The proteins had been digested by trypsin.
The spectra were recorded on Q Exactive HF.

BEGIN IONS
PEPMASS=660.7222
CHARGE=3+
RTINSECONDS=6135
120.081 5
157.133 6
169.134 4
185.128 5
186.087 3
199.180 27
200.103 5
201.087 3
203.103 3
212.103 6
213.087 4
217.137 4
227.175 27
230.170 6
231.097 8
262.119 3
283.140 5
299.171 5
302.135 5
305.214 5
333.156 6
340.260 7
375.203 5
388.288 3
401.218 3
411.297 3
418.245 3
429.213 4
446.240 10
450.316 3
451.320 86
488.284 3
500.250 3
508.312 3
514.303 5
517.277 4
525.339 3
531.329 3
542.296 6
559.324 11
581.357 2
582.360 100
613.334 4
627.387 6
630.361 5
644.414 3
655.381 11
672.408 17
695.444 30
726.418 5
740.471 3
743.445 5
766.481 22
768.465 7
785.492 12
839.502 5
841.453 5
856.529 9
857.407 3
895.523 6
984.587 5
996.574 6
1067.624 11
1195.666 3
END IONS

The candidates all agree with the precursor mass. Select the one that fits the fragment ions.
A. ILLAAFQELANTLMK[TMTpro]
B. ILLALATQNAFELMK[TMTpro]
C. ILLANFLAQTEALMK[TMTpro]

C: ILLANFLAQTEALMK[TMTpro]. Ion matches (b and y): 6 for A, 6 for B and 15 for C.

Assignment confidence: 0.99
Peak identities:
120.081  F immonium
157.133  int. LA-CO
185.128  int. LA
186.087  int. AN
199.180  a2
200.103  int. AQ
201.087  int. EA
203.103  int. TE-CO
213.087  int. TE-H2O
227.175  b2
231.097  int. TE
262.119  int. NF
299.171  int. LAN
302.135  int. TEA
305.214  tag ion
333.156  int. ANF
340.260  b3
375.203  int. NFL
411.297  b4
446.240  int. LANF
451.320  y1
508.312  b5-NH3
525.339  b5
582.360  y2
644.414  a6
655.381  b6-NH3
672.408  b6
695.444  y3
766.481  y4
768.465  b7-NH3
785.492  b7
839.502  b8-NH3
856.529  b8
895.523  y5
984.587  b9
996.574  y6
1067.624  b10-H2O
1195.666  y8